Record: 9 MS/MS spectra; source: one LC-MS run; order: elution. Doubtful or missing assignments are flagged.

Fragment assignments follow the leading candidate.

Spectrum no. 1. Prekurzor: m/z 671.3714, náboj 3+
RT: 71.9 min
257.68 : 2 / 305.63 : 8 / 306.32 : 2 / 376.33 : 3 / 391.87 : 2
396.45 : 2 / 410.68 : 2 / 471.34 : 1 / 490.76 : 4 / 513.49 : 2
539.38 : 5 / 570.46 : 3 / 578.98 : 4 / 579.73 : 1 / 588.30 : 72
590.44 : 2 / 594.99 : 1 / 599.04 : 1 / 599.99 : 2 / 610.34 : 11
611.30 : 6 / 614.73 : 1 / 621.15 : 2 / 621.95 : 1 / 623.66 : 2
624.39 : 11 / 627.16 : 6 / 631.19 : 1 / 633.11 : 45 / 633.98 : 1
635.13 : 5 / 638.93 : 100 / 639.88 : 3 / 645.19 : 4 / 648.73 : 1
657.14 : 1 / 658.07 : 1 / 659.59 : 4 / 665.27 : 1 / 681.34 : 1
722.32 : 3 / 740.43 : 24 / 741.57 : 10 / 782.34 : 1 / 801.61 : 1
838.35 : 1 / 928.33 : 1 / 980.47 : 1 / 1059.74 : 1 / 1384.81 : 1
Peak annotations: 376.33 y1; 610.34 y3; 305.63 y3++; 490.76 y7++; 539.38 y8++; 588.30 y9++; 570.46 b4; 578.98 y9-H2O++; 740.43 b6-H3PO4; 638.93 p-H3PO4+++; 741.57 b6-H3PO4 isotope
Peptide candidates: {"[TMT6plex]-AAVVTS[Phospho]PPPTTAPHK[TMT6plex]": "likely, 70%", "[TMT6plex]-AAVVT[Phospho]SPPPTTAPHK[TMT6plex]": "unlikely, 30%"}
The site of the modification is ambiguous.

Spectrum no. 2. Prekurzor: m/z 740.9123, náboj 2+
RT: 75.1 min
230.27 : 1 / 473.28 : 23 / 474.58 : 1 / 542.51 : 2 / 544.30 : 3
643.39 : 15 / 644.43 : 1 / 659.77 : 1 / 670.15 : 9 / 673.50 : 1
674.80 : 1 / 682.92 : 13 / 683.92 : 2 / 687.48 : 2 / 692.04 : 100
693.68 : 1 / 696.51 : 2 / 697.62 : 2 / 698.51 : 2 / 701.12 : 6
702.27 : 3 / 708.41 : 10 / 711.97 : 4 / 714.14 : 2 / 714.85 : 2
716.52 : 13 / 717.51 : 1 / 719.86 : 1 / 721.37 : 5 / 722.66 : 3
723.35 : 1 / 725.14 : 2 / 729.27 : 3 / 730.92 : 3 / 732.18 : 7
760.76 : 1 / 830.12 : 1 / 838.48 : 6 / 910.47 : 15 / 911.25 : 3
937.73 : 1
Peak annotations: 838.48 y5; 544.30 b4; 542.51 y3-H3PO4; 473.28 y2 or b3; 643.39 b5 or y4-H3PO4; 910.47 b8-H3PO4 or y7-H3PO4; 692.04 p-H3PO4++
Peptide candidates: {"[TMT6plex]-SGVAVPTS[Phospho]PK[TMT6plex]": "probable, 90%", "[TMT6plex]-SGVAVPT[Phospho]SPK[TMT6plex]": "unlikely, 10%"}
The site of the modification is ambiguous.
Formula: C57[13C]8H112N13[15N]2O21P; Matched intensity: 59%; Cleavages seen: 2 of 9; Residues whose order the peaks leave open: S1-A4, P6-K10

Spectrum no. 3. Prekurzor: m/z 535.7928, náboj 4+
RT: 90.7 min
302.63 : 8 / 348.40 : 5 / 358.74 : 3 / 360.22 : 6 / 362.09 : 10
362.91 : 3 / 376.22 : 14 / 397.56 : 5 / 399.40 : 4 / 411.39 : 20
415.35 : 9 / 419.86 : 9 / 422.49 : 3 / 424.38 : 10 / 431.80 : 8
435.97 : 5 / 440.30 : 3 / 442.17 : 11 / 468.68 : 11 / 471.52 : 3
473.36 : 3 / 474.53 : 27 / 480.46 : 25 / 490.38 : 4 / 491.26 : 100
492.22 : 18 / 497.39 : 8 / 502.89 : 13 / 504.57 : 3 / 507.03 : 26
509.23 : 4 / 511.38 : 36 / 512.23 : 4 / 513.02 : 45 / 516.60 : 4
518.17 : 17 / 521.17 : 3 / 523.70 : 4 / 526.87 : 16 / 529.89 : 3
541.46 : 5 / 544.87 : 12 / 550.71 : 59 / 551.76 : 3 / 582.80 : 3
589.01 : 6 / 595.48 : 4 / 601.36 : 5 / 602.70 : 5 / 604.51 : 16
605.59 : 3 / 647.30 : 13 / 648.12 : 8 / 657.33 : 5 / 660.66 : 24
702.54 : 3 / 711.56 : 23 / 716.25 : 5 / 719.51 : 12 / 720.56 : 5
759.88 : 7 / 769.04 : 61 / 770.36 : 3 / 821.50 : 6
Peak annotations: 376.22 y1; 491.26 y2; 604.51 y3; 719.51 y4; 424.38 y5++; 660.66 y7++; 821.50 b5; 468.68 b6++; 647.30 b7++; 711.56 b8++; 769.04 b9++; 473.36 y2-H2O; 497.39 b3-H3PO4; 419.86 b6-H3PO4++; 511.38 p-H3PO4++++; 492.22 y2 isotope; 605.59 y3 isotope; 720.56 y4 isotope
Peptide candidates: {"[TMT6plex]-LAT[Phospho]PEDK[TMT6plex]QDIDK[TMT6plex]": "confident, 99%"}
Formula: C82[13C]12H158N18[15N]3O32P; Matched intensity: 46%; Cleavages seen: 7 of 11; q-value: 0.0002; Residues whose order the peaks leave open: L1-E5

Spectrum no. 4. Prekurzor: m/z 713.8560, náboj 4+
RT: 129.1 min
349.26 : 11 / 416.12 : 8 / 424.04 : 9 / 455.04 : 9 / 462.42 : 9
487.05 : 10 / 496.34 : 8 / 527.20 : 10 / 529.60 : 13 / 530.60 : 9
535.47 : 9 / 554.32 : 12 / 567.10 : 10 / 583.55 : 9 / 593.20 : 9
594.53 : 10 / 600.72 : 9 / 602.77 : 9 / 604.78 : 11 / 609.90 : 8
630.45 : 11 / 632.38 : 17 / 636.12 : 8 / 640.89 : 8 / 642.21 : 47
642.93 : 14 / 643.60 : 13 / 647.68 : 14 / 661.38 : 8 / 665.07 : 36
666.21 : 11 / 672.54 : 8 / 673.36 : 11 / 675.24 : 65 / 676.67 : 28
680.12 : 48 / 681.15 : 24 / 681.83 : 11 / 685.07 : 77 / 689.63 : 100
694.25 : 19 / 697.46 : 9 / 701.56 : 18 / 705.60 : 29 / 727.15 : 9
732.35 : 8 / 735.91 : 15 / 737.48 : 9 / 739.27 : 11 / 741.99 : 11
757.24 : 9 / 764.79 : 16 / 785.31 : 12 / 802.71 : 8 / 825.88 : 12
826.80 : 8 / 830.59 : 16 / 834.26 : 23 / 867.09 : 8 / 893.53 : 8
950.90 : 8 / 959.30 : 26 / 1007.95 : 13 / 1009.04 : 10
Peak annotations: 630.45 y5; 830.59 y7; 1007.95 y17++; 554.32 b3; 675.24 b16+++; 701.56 b12-H3PO4++; 680.12 b17-H3PO4+++; 416.12 y3 or y7++; 689.63 p-H3PO4++++
Peptide candidates: {"[TMT6plex]-IPNANVS[Phospho]GSHRGS[Phospho]VQELSTIQIR": "possible, 45%", "[TMT6plex]-IPNANVSGS[Phospho]HRGS[Phospho]VQELSTIQIR": "unlikely, 25%", "[TMT6plex]-IPNANVS[Phospho]GS[Phospho]HRGSVQELSTIQIR": "unlikely, 10%", "[TMT6plex]-IPNANVS[Phospho]GSHRGSVQELS[Phospho]TIQIR": "unlikely, 5%"}
The site of the modification is ambiguous.

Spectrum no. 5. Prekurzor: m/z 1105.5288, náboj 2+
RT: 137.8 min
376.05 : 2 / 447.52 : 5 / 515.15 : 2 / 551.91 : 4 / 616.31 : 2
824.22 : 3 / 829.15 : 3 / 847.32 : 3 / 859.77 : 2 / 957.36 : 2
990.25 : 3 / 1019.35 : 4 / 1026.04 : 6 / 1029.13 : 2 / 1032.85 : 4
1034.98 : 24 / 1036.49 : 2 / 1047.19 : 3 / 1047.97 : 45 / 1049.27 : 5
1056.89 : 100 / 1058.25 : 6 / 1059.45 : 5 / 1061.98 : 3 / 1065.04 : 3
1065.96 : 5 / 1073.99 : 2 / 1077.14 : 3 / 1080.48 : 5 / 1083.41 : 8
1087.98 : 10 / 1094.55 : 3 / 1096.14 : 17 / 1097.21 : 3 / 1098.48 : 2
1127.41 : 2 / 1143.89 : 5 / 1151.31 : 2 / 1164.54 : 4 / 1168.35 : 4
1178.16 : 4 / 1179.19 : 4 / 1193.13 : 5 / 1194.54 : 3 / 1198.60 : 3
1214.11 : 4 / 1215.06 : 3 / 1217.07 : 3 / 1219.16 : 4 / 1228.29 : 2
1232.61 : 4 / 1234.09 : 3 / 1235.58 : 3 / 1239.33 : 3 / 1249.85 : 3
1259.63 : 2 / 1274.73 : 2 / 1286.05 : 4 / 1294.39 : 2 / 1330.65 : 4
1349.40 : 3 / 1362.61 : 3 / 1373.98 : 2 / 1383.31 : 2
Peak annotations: 1194.54 y8-NH3; 1056.89 p-H3PO4++; 1096.14 p-H2O++
Peptide candidates: {"[TMT6plex]-VVSS[Phospho]TSEEEEAFTEK[TMT6plex]": "unlikely, 20%", "[TMT6plex]-VVSSTS[Phospho]EEEEAFTEK[TMT6plex]": "unlikely, 15%", "[TMT6plex]-VVSST[Phospho]SEEEEAFTEK[TMT6plex]": "unlikely, 15%", "[TMT6plex]-VVSSTSEEEEAFT[Phospho]EK[TMT6plex]": "unlikely, 5%"}
The site of the modification is ambiguous.

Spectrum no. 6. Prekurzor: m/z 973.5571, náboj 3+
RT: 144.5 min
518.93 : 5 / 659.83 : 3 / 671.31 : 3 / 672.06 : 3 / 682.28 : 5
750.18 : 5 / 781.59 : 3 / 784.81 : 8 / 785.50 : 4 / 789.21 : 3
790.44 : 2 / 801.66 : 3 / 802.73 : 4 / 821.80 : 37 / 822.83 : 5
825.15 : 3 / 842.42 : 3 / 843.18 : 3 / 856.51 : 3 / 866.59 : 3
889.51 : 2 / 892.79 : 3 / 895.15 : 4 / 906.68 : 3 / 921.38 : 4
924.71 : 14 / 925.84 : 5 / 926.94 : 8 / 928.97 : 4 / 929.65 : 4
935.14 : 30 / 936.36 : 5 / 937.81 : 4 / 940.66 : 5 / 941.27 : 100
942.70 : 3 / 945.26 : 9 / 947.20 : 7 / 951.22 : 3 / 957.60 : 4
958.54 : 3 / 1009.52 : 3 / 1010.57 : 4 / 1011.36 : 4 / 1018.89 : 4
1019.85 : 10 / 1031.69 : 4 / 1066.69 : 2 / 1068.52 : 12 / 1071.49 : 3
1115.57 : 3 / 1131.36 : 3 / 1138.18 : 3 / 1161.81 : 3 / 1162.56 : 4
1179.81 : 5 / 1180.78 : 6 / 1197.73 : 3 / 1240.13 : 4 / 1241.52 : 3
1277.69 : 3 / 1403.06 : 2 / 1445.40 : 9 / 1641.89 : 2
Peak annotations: 801.66 y5; 1031.69 y7; 1641.89 y11; 821.80 y11++; 1019.85 y15++; 1068.52 y16++; 671.31 b4; 784.81 b5; 1277.69 b10; 895.15 b13++; 906.68 y13-H3PO4++; 941.27 p-H3PO4+++
Peptide candidates: {"[TMT6plex]-VITQIPGATS[Phospho]PGK[TMT6plex]VETPSLQK[TMT6plex]": "probable, 85%", "[TMT6plex]-VITQIPGAT[Phospho]SPGK[TMT6plex]VETPSLQK[TMT6plex]": "unlikely, 5%"}
The site of the modification is ambiguous.
Formula: C119[13C]12H224N28[15N]3O40P; Matched intensity: 44%; Cleavages seen: 7 of 20; Residues whose order the peaks leave open: V1-Q4, G7-S10, P11-K13, E15-T16, P17-K21

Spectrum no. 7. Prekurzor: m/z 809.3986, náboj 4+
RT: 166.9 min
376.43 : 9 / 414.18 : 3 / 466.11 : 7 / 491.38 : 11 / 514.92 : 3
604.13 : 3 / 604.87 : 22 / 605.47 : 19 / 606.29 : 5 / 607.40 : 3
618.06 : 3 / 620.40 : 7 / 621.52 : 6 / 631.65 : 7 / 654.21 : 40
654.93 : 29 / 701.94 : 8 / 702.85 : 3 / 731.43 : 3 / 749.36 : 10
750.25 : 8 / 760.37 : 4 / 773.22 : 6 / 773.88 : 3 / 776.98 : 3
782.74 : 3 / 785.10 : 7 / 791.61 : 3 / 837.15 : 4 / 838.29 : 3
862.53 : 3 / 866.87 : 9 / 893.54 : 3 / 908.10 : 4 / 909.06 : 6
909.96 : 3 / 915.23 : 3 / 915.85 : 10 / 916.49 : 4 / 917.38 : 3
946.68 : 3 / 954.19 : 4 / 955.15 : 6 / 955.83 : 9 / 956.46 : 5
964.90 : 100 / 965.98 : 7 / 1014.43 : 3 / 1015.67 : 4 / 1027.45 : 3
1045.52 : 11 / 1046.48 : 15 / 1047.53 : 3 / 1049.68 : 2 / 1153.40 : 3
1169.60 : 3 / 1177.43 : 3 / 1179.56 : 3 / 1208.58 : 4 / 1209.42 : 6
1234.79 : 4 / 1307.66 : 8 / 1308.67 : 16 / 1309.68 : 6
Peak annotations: 376.43 y1; 491.38 y2; 620.40 y3; 749.36 y4; 862.53 y5; 837.15 y13++; 964.90 y16++; 760.37 b5; 1045.52 b8; 1208.58 b9; 604.87 b9++; 1307.66 b10; 654.21 b10++; 731.43 y4-H2O; 866.87 y15-H3PO4++; 1046.48 y18-H3PO4++; 915.85 y15++ or y16-H3PO4++
Peptide candidates: {"[TMT6plex]-TEATQGLDYVPSAGTIS[Phospho]PTSSLEEDK[TMT6plex]": "likely, 75%", "[TMT6plex]-TEATQGLDYVPSAGT[Phospho]ISPTSSLEEDK[TMT6plex]": "unlikely, 10%", "[TMT6plex]-TEATQGLDYVPS[Phospho]AGTISPTSSLEEDK[TMT6plex]": "unlikely, 5%"}
The site of the modification is ambiguous.

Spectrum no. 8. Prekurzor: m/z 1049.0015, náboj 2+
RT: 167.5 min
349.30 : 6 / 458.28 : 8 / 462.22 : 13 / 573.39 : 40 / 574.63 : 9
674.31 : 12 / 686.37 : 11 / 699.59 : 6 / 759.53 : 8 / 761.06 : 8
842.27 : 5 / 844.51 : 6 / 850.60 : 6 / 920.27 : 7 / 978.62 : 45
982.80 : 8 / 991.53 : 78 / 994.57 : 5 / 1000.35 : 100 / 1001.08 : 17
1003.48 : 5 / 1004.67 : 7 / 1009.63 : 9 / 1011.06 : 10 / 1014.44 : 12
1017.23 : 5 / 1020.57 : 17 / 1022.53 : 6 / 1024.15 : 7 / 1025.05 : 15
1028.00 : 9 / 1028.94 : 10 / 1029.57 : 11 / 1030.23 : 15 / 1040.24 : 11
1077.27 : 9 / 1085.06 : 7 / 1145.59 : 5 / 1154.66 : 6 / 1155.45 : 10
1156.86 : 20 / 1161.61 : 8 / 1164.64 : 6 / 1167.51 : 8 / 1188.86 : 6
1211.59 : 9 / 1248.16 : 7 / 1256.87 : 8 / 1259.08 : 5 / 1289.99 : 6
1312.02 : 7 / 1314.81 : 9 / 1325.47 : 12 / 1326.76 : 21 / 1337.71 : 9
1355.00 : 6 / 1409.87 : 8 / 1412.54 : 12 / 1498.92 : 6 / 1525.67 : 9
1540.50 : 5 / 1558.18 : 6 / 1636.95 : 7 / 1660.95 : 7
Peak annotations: 349.30 y3; 462.22 y4; 674.31 y6; 1314.81 y12; 458.28 b2; 573.39 b3; 686.37 b4; 1155.45 b9; 844.51 y8-H3PO4; 1022.53 b8-H2O; 1325.47 b11-H3PO4; 1000.35 p-H3PO4++; 1040.24 p-H2O++
Peptide candidates: {"[TMT6plex]-IDDIPGLSDTS[Phospho]PDLSSR": "probable, 85%", "[TMT6plex]-IDDIPGLSDT[Phospho]SPDLSSR": "unlikely, 10%"}
The site of the modification is ambiguous.
Formula: C82[13C]4H143N21[15N]O36P; Matched intensity: 31%; Cleavages seen: 8 of 16; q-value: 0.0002; Residues whose order the peaks leave open: I1-D2, G6-D9, T10-S11, P12-D13, S15-R17

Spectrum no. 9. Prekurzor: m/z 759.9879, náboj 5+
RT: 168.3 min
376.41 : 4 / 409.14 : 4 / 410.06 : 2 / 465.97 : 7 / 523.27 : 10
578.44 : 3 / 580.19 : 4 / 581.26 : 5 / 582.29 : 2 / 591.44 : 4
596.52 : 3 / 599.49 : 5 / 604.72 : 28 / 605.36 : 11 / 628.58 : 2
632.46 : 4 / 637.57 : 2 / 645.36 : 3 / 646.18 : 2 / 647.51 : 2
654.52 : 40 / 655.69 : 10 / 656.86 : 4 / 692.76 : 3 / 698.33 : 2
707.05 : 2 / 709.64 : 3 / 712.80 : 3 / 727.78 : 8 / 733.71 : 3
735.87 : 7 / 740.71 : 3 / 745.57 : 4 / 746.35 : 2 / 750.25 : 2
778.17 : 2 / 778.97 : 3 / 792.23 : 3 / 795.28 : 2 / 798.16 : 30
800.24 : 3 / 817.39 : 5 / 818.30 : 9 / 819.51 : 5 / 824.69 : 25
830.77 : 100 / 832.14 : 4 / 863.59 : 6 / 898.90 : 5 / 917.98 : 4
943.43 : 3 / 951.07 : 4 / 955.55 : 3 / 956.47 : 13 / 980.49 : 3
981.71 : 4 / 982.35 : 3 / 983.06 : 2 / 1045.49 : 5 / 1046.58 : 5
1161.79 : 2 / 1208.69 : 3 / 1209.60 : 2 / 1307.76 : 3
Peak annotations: 523.27 y2; 580.19 y3; 798.16 y18+++; 830.77 y19+++; 956.47 y22+++; 817.39 b6; 1045.49 b8; 1208.69 b9; 604.72 b9++; 1307.76 b10; 654.52 b10++; 1209.60 b9 isotope
Peptide candidates: {"[TMT6plex]-TEATQGLDYVPSAGTIS[Phospho]PTSSLEEDK[TMT6plex]GFK[TMT6plex]": "likely, 75%", "[TMT6plex]-TEATQGLDYVPSAGTISPTS[Phospho]SLEEDK[TMT6plex]GFK[TMT6plex]": "unlikely, 5%", "[TMT6plex]-TEATQGLDYVPSAGTISPTSS[Phospho]LEEDK[TMT6plex]GFK[TMT6plex]": "unlikely, 5%", "[TMT6plex]-TEATQGLDYVPSAGT[Phospho]ISPTSSLEEDK[TMT6plex]GFK[TMT6plex]": "unlikely, 5%"}
The site of the modification is ambiguous.

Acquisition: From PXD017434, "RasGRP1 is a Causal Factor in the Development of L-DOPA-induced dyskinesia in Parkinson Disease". Sample source (organism): Mus musculus. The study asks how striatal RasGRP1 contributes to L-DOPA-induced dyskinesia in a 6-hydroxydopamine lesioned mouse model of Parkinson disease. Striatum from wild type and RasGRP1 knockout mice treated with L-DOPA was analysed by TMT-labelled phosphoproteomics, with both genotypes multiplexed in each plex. The peptides result from digestion with trypsin. Mass spectrometer: Orbitrap Fusion. Fragmentation method: CID. Fragment masses are of low resolution, good to about 0.5 m/z.